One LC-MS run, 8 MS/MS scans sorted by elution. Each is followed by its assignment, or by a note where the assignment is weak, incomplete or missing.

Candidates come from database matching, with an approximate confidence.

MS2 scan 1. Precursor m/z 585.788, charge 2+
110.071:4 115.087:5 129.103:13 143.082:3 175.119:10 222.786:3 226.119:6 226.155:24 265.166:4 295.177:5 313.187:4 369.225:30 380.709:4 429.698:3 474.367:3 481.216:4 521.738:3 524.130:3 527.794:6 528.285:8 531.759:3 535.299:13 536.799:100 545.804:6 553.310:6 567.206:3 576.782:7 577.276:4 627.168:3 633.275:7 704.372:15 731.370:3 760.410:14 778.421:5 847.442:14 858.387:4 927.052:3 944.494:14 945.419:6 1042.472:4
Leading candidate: KPSPQPS(+79.97)PPR
Confidence: 99%
Next best: none in contention
Chemical formula: C48H80N15O17P
Intensity explained: 76%
Neutral mass: 1169.561 Da
Assigned peaks:
110.071 4 ?
115.087 5 ?
129.103 13 ?
143.082 3 ?
175.119 10 y1
222.786 3 ?
226.119 6 int. PQ
226.155 24 b2
265.166 4 ?
295.177 5 b3-H2O
313.187 4 b3
369.225 30 y3
380.709 4 y7-H3PO4++
429.698 3 y7++
474.367 3 ?
481.216 4 ?
521.738 3 y9++
524.130 3 ?
527.794 6 ?
528.285 8 ?
531.759 3 ?
535.299 13 y5-H3PO4
536.799 100 precursor-H3PO4++
545.804 6 ?
553.310 6 ?
567.206 3 ?
576.782 7 precursor-H2O++
577.276 4 precursor-NH3++
627.168 3 ?
633.275 7 y5
704.372 15 b7-H3PO4
731.370 3 ?
760.410 14 y7-H3PO4
778.421 5 ?
847.442 14 y8-H3PO4
858.387 4 y7
927.052 3 ?
944.494 14 y9-H3PO4
945.419 6 y8
1042.472 4 y9

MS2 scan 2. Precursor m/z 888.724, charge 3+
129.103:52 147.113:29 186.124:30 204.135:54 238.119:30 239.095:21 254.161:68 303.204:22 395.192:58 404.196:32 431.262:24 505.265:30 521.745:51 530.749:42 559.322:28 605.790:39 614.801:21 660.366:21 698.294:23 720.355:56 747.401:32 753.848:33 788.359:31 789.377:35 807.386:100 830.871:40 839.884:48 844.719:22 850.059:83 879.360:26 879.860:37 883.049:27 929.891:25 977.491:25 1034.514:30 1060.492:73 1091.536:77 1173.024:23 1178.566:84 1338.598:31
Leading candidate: RPGGHSQSPSS(+79.97)PAC(+57.02)SGGTESTQQVGK
Confidence: 90%
Next best: RPGGHSQSPS(+79.97)SPAC(+57.02)SGGTESTQQVGK (confidence 5%)
Chemical formula: C102H167N36O44PS
Intensity explained: 71%
Neutral mass: 2663.150 Da
Assigned peaks (first sequence):
129.103 52 y1-H2O
147.113 29 y1
186.124 30 y2-H2O
204.135 54 y2
238.119 30 ?
239.095 21 ?
254.161 68 b2
303.204 22 y3
395.192 58 b8-H2O++
404.196 32 b8++
431.262 24 y4
505.265 30 b5
521.745 51 ?
530.749 42 b11-H3PO4++
559.322 28 y5
605.790 39 ?
614.801 21 b13-H3PO4++
660.366 21 y6
698.294 23 ?
720.355 56 b7
747.401 32 y7
753.848 33 y15++
788.359 31 y16-H3PO4++
789.377 35 b8-H2O
807.386 100 b8
830.871 40 ?
839.884 48 ?
844.719 22 ?
850.059 83 ?
879.360 26 ?
879.860 37 ?
883.049 27 precursor-NH3+++
929.891 25 ?
977.491 25 y9
1034.514 30 y10
1060.492 73 b11-H3PO4
1091.536 77 y11
1173.024 23 ?
1178.566 84 y12
1338.598 31 y13

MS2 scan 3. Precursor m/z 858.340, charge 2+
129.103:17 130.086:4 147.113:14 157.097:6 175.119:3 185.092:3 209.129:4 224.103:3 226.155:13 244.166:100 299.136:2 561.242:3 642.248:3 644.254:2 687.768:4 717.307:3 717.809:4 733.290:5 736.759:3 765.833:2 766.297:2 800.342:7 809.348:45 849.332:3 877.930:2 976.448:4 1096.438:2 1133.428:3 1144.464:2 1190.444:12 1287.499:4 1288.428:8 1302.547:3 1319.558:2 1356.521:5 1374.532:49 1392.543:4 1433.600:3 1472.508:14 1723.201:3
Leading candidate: SPGGGGNDGDRGS(+79.97)YDPK
Confidence: 90%
Next best: none in contention
Chemical formula: C65H99N22O31P
Intensity explained: 81%
Neutral mass: 1714.665 Da
Assigned peaks:
129.103 17 y1-H2O
130.086 4 y1-NH3
147.113 14 y1
157.097 6 a2
175.119 3 ?
185.092 3 b2
209.129 4 ?
224.103 3 b3-H2O
226.155 13 y2-H2O
244.166 100 y2
299.136 2 b4
561.242 3 ?
642.248 3 b8
644.254 2 ?
687.768 4 b15-H3PO4++
717.307 3 y15-H3PO4++
717.809 4 y15-H3PO4++ isotope
733.290 5 ?
736.759 3 b15++
765.833 2 y16-H3PO4++
766.297 2 y15++
800.342 7 ?
809.348 45 precursor-H3PO4++
849.332 3 precursor-H2O++
877.930 2 ?
976.448 4 y9-H3PO4
1096.438 2 b13-H3PO4
1133.428 3 ?
1144.464 2 ?
1190.444 12 ?
1287.499 4 ?
1288.428 8 ?
1302.547 3 ?
1319.558 2 y13-H3PO4
1356.521 5 ?
1374.532 49 b15-H3PO4
1392.543 4 ?
1433.600 3 y15-H3PO4
1472.508 14 b15
1723.201 3 ?

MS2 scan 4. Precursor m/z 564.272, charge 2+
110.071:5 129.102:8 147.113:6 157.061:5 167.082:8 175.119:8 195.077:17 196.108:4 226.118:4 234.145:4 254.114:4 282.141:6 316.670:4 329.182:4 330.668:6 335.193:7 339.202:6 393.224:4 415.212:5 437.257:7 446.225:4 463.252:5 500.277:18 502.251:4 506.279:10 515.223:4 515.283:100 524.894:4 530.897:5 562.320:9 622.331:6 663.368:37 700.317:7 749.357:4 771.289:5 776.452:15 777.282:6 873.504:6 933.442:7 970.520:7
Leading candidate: SS(+79.97)PITVQTSK
Confidence: 80%
Next best: S(+79.97)SPITVQTSK (confidence 20%)
Neutral mass: 1126.529 Da
Assigned peaks (first sequence):
110.071 5 ?
129.102 8 y1-H2O
147.113 6 y1
157.061 5 b2-H3PO4
167.082 8 ?
175.119 8 ?
195.077 17 ?
196.108 4 ?
226.118 4 ?
234.145 4 y2
254.114 4 b3-H3PO4
282.141 6 ?
316.670 4 ?
329.182 4 int. TVQ
330.668 6 ?
335.193 7 y3
339.202 6 ?
393.224 4 ?
415.212 5 ?
437.257 7 y8++
446.225 4 y4-NH3
463.252 5 y4
500.277 18 ?
502.251 4 ?
506.279 10 ?
515.223 4 ?
515.283 100 precursor-H3PO4++
524.894 4 ?
530.897 5 ?
562.320 9 y5
622.331 6 ?
663.368 37 y6
700.317 7 ?
749.357 4 ?
771.289 5 ?
776.452 15 y7
777.282 6 ?
873.504 6 y8
933.442 7 ?
970.520 7 ?

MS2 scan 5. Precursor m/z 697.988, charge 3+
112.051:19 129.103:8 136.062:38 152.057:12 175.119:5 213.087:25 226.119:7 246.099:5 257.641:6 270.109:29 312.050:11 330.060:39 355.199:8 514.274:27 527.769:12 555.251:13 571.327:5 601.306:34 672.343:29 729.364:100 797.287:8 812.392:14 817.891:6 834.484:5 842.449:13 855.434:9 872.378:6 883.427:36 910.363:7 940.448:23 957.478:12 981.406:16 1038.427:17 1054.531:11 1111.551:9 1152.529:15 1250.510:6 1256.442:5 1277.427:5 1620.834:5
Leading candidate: S(+79.97)AASREDLAGPDIGASPQGGR
Confidence: 55%
Next best: SAAS(+79.97)REDLAGPDIGASPQGGR (confidence 40%)
Neutral mass: 2090.942 Da
Assigned peaks (first sequence):
112.051 19 ?
129.103 8 ?
136.062 38 ?
152.057 12 ?
175.119 5 y1
213.087 25 int. PD
226.119 7 int. PQ
246.099 5 ?
257.641 6 y5++
270.109 29 int. GPD
312.050 11 ?
330.060 39 ?
355.199 8 ?
514.274 27 y5
527.769 12 y11++
555.251 13 ?
571.327 5 ?
601.306 34 y6
672.343 29 y7
729.364 100 y8
797.287 8 b7
812.392 14 b8-H3PO4
817.891 6 ?
834.484 5 ?
842.449 13 y9
855.434 9 ?
872.378 6 ?
883.427 36 b9-H3PO4
910.363 7 b8
940.448 23 b10-H3PO4
957.478 12 y10
981.406 16 b9
1038.427 17 b10
1054.531 11 y11
1111.551 9 y12
1152.529 15 b12-H3PO4
1250.510 6 b12
1256.442 5 ?
1277.427 5 ?
1620.834 5 ?

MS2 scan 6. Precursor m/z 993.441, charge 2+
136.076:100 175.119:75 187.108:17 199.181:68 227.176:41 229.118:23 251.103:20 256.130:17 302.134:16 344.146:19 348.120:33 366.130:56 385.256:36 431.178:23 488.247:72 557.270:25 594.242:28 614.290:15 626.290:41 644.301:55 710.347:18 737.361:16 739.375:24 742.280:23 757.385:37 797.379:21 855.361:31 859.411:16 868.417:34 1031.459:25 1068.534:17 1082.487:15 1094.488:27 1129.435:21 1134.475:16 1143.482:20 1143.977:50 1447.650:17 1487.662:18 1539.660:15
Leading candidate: LLSSSDDDANILSS(+79.97)PTDR
Confidence: 90%
Next best: none in contention
Chemical formula: C77H129N22O37P
Intensity explained: 37%
Neutral mass: 1984.867 Da
Assigned peaks:
136.076 100 ?
175.119 75 y1
187.108 17 ?
199.181 68 a2
227.176 41 b2
229.118 23 ?
251.103 20 ?
256.130 17 ?
302.134 16 ?
344.146 19 ?
348.120 33 ?
366.130 56 ?
385.256 36 ?
431.178 23 ?
488.247 72 y4
557.270 25 y5-H3PO4
594.242 28 ?
614.290 15 ?
626.290 41 ?
644.301 55 y6-H3PO4
710.347 18 ?
737.361 16 ?
739.375 24 ?
742.280 23 y6
757.385 37 y7-H3PO4
797.379 21 ?
855.361 31 y7
859.411 16 ?
868.417 34 ?
1031.459 25 ?
1068.534 17 ?
1082.487 15 y9
1094.488 27 ?
1129.435 21 ?
1134.475 16 ?
1143.482 20 ?
1143.977 50 ?
1447.650 17 ?
1487.662 18 y14-H3PO4
1539.660 15 ?

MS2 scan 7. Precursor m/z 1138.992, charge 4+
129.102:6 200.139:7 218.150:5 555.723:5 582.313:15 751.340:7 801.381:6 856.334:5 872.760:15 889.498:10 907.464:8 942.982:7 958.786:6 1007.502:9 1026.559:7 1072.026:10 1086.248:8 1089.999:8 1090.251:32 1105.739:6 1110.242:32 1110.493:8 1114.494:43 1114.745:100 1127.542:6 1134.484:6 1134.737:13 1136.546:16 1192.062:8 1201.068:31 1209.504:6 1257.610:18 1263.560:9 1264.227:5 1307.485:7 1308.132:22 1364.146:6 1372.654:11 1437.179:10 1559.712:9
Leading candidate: KAS(+79.97)TS(+79.97)LTDDEVEDEEETIEEEEAHEGLVDHHTELTNLAK
Confidence: 30%
Next best: KAS(+79.97)T(+79.97)SLTDDEVEDEEETIEEEEAHEGLVDHHTELTNLAK (confidence 15%); KAS(+79.97)TSLT(+79.97)DDEVEDEEETIEEEEAHEGLVDHHTELTNLAK (confidence 15%); KAST(+79.97)S(+79.97)LTDDEVEDEEETIEEEEAHEGLVDHHTELTNLAK (confidence 10%); something else (confidence 30%)
Neutral mass: 4551.939 Da
Assigned peaks (first sequence):
129.102 6 y1-H2O
200.139 7 b2
218.150 5 y2
555.723 5 b10-H3PO4++
582.313 15 y10++
751.340 7 b7-H3PO4
801.381 6 ?
856.334 5 b15-H3PO4++
872.760 15 ?
889.498 10 y8
907.464 8 y16++
942.982 7 y17++
958.786 6 ?
1007.502 9 y18++
1026.559 7 y9
1072.026 10 y19++
1086.248 8 ?
1089.999 8 ?
1090.251 32 ?
1105.739 6 ?
1110.242 32 ?
1110.493 8 ?
1114.494 43 precursor-H3PO4++++
1114.745 100 precursor-H3PO4++++ isotope
1127.542 6 y20-H2O++
1134.484 6 precursor-H2O++++
1134.737 13 precursor-NH3++++
1136.546 16 y20++
1192.062 8 y21-H2O++
1201.068 31 y21++
1209.504 6 b11-H3PO4
1257.610 18 y22++
1263.560 9 ?
1264.227 5 ?
1307.485 7 b11
1308.132 22 y23++
1364.146 6 y24-NH3++
1372.654 11 y24++
1437.179 10 y25++
1559.712 9 ?

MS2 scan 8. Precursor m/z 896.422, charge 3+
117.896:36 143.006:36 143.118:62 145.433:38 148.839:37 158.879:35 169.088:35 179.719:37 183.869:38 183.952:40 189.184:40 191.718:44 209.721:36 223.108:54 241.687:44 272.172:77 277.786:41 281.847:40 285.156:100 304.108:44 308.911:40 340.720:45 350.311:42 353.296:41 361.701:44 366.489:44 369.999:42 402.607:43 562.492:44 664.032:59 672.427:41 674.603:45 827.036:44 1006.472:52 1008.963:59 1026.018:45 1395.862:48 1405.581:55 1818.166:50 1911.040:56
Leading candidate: GLNLDGTPALSTLGGFS(+79.97)PASKPSS(+79.97)PR
Confidence: 35%
Next best: GLNLDGTPALSTLGGFS(+79.97)PAS(+79.97)KPSSPR (confidence 10%); GLNLDGTPALSTLGGFS(+79.97)PASKPS(+79.97)SPR (confidence 5%); something else (confidence 50%)
Neutral mass: 2686.244 Da
Assigned peaks (first sequence):
117.896 36 ?
143.006 36 ?
143.118 62 a2
145.433 38 ?
148.839 37 ?
158.879 35 ?
169.088 35 ?
179.719 37 ?
183.869 38 ?
183.952 40 ?
189.184 40 ?
191.718 44 ?
209.721 36 ?
223.108 54 ?
241.687 44 ?
272.172 77 y2
277.786 41 ?
281.847 40 ?
285.156 100 b3
304.108 44 ?
308.911 40 ?
340.720 45 ?
350.311 42 ?
353.296 41 ?
361.701 44 ?
366.489 44 ?
369.999 42 ?
402.607 43 ?
562.492 44 ?
664.032 59 ?
672.427 41 ?
674.603 45 ?
827.036 44 ?
1006.472 52 y9
1008.963 59 y19++
1026.018 45 ?
1395.862 48 ?
1405.581 55 ?
1818.166 50 ?
1911.040 56 ?

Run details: The sample derives from Mus musculus. Recorded for this sample: material: cerebellar neural progenitor cells (primary culture); extract: phosphopeptides. Proteins were subjected to digestion with trypsin. The spectra were recorded on LTQ Orbitrap Elite.